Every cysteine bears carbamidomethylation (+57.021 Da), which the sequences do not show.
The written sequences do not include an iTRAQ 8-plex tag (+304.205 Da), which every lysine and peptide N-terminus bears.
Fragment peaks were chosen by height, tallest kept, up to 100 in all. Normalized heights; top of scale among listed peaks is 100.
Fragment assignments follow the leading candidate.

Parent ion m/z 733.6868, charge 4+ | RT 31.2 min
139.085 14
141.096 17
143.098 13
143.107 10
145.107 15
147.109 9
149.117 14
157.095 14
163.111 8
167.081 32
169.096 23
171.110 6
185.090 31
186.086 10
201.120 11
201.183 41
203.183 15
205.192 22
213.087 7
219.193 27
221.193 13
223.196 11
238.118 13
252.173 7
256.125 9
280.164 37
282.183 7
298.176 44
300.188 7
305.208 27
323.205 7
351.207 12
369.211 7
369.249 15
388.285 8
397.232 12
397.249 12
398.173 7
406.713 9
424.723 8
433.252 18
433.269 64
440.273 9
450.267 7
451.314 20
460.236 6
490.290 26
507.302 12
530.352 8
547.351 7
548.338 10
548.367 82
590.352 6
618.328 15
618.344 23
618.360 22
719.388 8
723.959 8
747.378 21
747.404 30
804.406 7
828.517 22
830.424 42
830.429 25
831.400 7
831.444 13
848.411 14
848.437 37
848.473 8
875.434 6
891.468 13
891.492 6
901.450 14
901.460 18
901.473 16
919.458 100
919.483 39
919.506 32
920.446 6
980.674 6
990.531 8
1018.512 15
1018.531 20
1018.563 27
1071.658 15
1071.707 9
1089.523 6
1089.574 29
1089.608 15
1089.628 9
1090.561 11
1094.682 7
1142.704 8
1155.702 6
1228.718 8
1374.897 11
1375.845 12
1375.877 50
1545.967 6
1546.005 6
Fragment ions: int APS-H2O 238.118, int APS 256.125, int PSL-H2O 280.164, int PSL 298.176, int SLV 300.188, intact tag 305.208, int APSL 369.211, b1 433.269, y1 451.314, b2 490.290, y2 548.367, a3 590.352, b3 618.344, y8^2+ 723.959, b4 747.404, int PALNK 828.517, b5-H2O 830.429, b5-NH3 831.400, b5 848.437, b6-H2O 901.473, b6 919.483, y3 980.674, b7 1018.563, b8 1089.574, y7 1375.877, y9 1546.005
Sequence: QGQETAVAPSLVAPALNKPK (confidence 99%)
Molecular formula: C110[13C]21H223N34[15N]3O37
Calculated mass: 2930.7321 Da
Precursor error: -4.8 ppm
Matched intensity: 39%
Backbone bonds with an ion: 14 of 19
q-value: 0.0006
Source protein: End-binding protein 1 (MAPRE1, A0ABI7ZAR0)
Position in protein: 131-150
Protein's organism: Felis catus

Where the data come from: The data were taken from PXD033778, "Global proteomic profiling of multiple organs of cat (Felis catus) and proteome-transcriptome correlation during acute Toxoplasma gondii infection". Material from Felis catus was analysed. Recorded for this sample: time: 7 days post-infection. Enzymatic digestion was performed using trypsin. Measurements were performed with TripleTOF 5600 as the instrument.